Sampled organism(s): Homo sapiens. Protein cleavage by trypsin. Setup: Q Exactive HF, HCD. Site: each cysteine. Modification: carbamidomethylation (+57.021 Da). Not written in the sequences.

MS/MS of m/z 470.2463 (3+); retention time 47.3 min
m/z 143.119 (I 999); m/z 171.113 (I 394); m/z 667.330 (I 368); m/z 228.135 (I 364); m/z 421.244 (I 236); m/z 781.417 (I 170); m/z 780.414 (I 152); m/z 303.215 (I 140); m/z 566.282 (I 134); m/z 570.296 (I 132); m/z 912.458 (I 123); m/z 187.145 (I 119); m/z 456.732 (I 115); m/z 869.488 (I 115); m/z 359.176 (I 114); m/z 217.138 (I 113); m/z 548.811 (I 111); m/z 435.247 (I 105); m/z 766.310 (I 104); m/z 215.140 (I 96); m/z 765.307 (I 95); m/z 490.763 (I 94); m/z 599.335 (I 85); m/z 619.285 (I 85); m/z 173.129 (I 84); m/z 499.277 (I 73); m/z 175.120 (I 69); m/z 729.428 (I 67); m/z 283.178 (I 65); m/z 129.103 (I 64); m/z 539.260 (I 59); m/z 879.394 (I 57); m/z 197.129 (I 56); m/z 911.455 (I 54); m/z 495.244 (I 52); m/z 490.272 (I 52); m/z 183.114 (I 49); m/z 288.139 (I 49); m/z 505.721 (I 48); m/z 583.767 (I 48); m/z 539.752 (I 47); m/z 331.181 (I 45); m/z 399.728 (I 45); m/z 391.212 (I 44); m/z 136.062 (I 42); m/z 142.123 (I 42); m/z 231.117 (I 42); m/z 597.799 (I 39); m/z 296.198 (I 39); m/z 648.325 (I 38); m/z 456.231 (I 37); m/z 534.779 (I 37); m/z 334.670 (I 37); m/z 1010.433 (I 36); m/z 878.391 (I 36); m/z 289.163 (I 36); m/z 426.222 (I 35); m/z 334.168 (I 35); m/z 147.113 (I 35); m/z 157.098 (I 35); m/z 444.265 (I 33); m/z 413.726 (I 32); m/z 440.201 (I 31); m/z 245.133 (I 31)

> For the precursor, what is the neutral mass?
Subtract 1.00728 from the m/z and multiply the result by 3: 1407.717 Da.

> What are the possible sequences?
#1 ITVQAS[Phospho]PTLDKR, probability 99%

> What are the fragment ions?
y1 at 175.120, a2 at 187.145, b2-H2O at 197.129, b2 at 215.140, b3-H2O at 296.198, y2 at 303.215, y7-H3PO4^2 at 399.728, y8-H3PO4^2 at 435.247, y7-NH3^2 at 440.201, y9-H3PO4^2 at 499.277, y9-H2O^2 at 539.260, y9-NH3^2 at 539.752, y10-H3PO4^2 at 548.811, y10^2 at 597.799, y11-H3PO4^2 at 599.335, y11^2 at 648.325, y6 at 729.428, y8-H3PO4 at 869.488, y7-NH3 at 879.394